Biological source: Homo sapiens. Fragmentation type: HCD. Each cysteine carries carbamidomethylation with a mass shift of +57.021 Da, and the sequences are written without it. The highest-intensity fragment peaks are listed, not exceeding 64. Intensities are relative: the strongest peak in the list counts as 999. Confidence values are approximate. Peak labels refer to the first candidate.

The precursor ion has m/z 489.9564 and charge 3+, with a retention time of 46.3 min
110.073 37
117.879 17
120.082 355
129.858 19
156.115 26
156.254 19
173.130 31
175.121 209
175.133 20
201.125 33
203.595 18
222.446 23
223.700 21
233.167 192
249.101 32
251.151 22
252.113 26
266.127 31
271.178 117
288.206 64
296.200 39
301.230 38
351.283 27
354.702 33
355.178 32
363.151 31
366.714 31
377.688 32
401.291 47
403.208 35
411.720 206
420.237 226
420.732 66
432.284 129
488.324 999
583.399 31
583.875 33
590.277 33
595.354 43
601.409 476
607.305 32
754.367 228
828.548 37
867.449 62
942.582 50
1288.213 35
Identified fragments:
  175.121 y1 +R
  288.206 y2 +L
  401.291 y3 +I
  488.324 y4 +S
  601.409 y5 +L
  942.582 y8 +NNL
  754.367 b6
  377.688 b6^2
  867.449 b7 +L
  271.178 y2-NH3
  583.399 y5-H2O
  595.354 y10-H2O^2
  233.167 a2
  173.130 internal LS-CO
  201.125 internal LS
  252.113 internal HN
  266.127 internal QH
  110.073 imm. H
  120.082 imm. F
Matches:
1. FLQHNNLLSILR (0.99)
Mods: none
Formula: C67H110N20O17
Theoretical neutral mass: 1466.8358 Da
Protein match: Protein phosphatase 3 catalytic subunit alpha (PPP3CA, Q08209)
Location: 268-279
Taxon: Homo sapiens
Residues the ladder does not order: F1-H4